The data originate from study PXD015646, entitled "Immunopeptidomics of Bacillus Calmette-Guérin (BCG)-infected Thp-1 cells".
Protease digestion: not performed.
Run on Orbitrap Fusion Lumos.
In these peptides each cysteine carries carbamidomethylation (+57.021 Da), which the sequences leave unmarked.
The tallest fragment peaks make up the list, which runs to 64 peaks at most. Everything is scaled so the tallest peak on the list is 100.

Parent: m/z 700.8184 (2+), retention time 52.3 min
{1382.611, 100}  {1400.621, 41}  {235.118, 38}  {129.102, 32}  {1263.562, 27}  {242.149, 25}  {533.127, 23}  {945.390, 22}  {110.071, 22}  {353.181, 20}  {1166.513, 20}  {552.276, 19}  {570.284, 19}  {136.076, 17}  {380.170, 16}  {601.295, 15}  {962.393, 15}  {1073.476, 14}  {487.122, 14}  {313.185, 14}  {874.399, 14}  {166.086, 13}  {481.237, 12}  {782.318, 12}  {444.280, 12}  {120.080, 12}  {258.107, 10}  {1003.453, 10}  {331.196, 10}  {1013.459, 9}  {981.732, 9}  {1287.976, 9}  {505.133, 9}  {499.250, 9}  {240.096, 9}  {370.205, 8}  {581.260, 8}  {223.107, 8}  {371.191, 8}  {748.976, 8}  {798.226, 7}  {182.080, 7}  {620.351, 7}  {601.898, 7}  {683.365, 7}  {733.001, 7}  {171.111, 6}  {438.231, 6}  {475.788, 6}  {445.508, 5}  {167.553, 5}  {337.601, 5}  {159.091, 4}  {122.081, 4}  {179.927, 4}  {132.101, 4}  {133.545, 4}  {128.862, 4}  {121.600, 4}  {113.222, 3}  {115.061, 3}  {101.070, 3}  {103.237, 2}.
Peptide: HPYESWYKSGF (confident)
Modifications: none; Formula: C68H85N15O18; Bond coverage: 8 of 10; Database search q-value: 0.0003; Protein: Transcription factor Sp9 (SP9, P0CG40); Position in protein: 153-163; Order taken from the database: S5-W6, K8-S9
Annotation: imm H = 110.071; imm F = 120.080; imm Y = 136.076; imm W = 159.091; y1 = 166.086; y2 = 223.107; b2 = 235.118; b3-H2O = 380.170; y4 = 438.231; y5 = 601.295; b6-H2O = 782.318; y7 = 874.399; b7-H2O = 945.390; y8 = 1003.453; b8-H2O = 1073.476; y9 = 1166.513; y10 = 1263.562; prec = 1400.621